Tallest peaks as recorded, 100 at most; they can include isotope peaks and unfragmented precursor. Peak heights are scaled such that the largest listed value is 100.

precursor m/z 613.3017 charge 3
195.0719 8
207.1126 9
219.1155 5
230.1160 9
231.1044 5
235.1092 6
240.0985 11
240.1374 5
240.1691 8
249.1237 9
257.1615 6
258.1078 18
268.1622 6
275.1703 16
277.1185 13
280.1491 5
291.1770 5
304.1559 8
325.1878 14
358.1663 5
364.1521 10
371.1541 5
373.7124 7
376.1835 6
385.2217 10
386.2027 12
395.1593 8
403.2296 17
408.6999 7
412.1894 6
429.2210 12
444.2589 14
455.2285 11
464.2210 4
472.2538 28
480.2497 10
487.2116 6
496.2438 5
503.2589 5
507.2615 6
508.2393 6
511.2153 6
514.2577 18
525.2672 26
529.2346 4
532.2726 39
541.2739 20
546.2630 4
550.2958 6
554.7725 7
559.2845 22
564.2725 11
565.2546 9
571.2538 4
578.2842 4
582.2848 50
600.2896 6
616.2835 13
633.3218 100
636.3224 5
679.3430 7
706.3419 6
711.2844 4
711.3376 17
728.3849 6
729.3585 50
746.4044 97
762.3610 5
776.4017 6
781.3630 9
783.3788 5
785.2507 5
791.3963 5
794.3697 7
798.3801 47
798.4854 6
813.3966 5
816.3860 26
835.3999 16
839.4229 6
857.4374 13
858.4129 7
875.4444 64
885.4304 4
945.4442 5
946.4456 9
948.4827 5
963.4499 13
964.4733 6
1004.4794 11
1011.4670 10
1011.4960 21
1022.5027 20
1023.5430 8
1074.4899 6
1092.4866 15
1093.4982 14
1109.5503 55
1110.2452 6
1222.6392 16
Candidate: QEPGLGFSFELTEQQK [near certain, 99%]
PTMs: none | Elemental formula: C82H124N20O28 | Monoisotopic mass: 1836.8894 Da | Share of listed intensity explained: 73% | Cleavages seen: 12 of 15 | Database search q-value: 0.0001 | Species: Rattus norvegicus | Residues whose order the peaks leave open: Q1-E2, P3-G4, Q15-K16
Peak assignments: [(207.1126, "internal FS-CO"), (230.1160, "a2"), (235.1092, "internal FS"), (240.0985, "b2-H2O"), (249.1237, "internal FE-CO"), (257.1615, "y2-H2O"), (258.1078, "b2"), (275.1703, "y2"), (277.1185, "internal FE"), (325.1878, "internal PGLG"), (364.1521, "internal SFE"), (373.7124, "y6++"), (385.2217, "y3-H2O"), (386.2027, "y3-NH3"), (395.1593, "b4-NH3"), (403.2296, "y3"), (412.1894, "b4"), (429.2210, "y7-H2O++"), (472.2538, "internal PGLGF"), (487.2116, "internal TEQQ"), (507.2615, "b5-H2O"), (508.2393, "b5-NH3"), (511.2153, "internal FSFE"), (514.2577, "y4-H2O"), (525.2672, "b5"), (532.2726, "y4"), (546.2630, "y9-H2O++"), (559.2845, "internal PGLGFS"), (564.2725, "b6-H2O"), (565.2546, "b6-NH3"), (582.2848, "b6"), (616.2835, "y5-NH3"), (633.3218, "y5"), (711.3376, "b7-H2O"), (728.3849, "y6-H2O"), (729.3585, "b7"), (746.4044, "y6"), (798.3801, "b8-H2O"), (816.3860, "b8"), (857.4374, "y7-H2O"), (858.4129, "y7-NH3"), (875.4444, "y7"), (945.4442, "b9-H2O"), (946.4456, "b9-NH3"), (963.4499, "b9"), (1022.5027, "y8"), (1074.4899, "b10-H2O"), (1092.4866, "b10"), (1093.4982, "b10 M+1"), (1109.5503, "y9")]

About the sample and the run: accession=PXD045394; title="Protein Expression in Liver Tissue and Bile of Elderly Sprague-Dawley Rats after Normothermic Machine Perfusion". The sample was sourced from Rattus norvegicus. Recorded for this sample: strain: Sprague-Dawley; material: liver tissue. Enzyme: trypsin. MS instrument: impact II.